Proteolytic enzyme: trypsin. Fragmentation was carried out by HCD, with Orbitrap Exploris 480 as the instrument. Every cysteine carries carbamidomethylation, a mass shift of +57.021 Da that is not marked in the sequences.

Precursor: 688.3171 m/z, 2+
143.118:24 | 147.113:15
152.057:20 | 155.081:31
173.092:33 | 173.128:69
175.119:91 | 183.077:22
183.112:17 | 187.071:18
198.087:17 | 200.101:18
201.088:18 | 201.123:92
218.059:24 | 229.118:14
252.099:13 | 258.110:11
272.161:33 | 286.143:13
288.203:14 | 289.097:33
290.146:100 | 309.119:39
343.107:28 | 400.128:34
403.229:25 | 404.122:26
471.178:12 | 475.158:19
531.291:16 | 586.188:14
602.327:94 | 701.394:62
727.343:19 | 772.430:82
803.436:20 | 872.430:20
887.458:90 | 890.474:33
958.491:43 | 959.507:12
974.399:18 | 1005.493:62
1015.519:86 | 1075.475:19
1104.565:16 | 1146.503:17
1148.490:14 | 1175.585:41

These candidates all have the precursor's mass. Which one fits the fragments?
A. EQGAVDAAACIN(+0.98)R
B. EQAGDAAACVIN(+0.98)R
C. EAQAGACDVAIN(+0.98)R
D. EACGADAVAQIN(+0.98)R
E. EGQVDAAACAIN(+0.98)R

Option: D; peptide: EACGADAVAQIN(+0.98)R.

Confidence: very high, 99%
Peaks accounted for: {"173.092": "a2", "175.119": "y1", "183.077": "b2-18", "187.071": "int(AD)", "200.101": "int(AQ)", "201.088": "b2", "201.123": "int(IN(+0.98)-28)", "218.059": "int(CG)", "229.118": "int(IN(+0.98))", "258.110": "int(ADA)", "289.097": "int(ACG)", "290.146": "y2", "343.107": "b3-18", "400.128": "b4-18", "403.229": "y3", "404.122": "int(CGAD)", "531.291": "y4", "586.188": "b6-18", "602.327": "y5", "701.394": "y6", "772.430": "y7", "887.458": "y8", "958.491": "y9", "1015.519": "y10"}